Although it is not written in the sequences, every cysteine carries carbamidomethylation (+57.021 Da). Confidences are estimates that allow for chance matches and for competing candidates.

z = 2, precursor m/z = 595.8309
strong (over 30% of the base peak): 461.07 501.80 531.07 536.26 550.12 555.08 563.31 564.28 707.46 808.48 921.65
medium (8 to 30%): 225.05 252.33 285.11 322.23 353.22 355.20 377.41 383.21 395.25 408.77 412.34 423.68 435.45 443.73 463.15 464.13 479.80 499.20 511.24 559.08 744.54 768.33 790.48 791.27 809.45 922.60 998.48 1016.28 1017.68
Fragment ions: y2 +M[Oxidation]R at 322.23; y3 +L at 435.45; y4 +T at 536.26; y6 +NG at 707.46; y7 +T at 808.48; y8 +L at 921.65; b4 at 383.21; y7-H2O at 790.48; b3-H2O at 252.33; y7 M+1 at 809.45; y8 M+1 at 922.60
Interpretation: VAVLTNGTLM[Oxidation]R
Estimated confidence: 99%
Could also be: nothing close
Theoretical neutral mass: 1189.6489 Da
Backbone bonds with an ion: 6 of 10
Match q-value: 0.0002
From protein: Antilisterial bacteriocin subtilosin biosynthesis protein AlbA (albA, P71011)
Location: 195-205
Taxon: Bacillus subtilis
Precursor neutral mass: 1189.647 Da
Order not fixed by the main ion series: V1-V3, N6-G7, M10-R11

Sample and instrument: Species sampled: Bacillus subtilis subsp. subtilis str. 168. The study looks for new ribosome rescue factors in Bacillus subtilis and identifies YlmH as a ribosome-associated quality control factor. Proteomics of anti-FLAG pull-downs (YlmH-FLAG, other tagged proteins and an untagged control) confirmed that YlmH co-purifies with 50S ribosomal subunit proteins. Sample conditions: strain: 168; material: cells; medium: LB; extract: anti-FLAG affinity pull-down, in-gel tryptic digest. enzyme=trypsin. The instrument was Q Exactive Plus. Fragment tolerance: 0.5 m/z.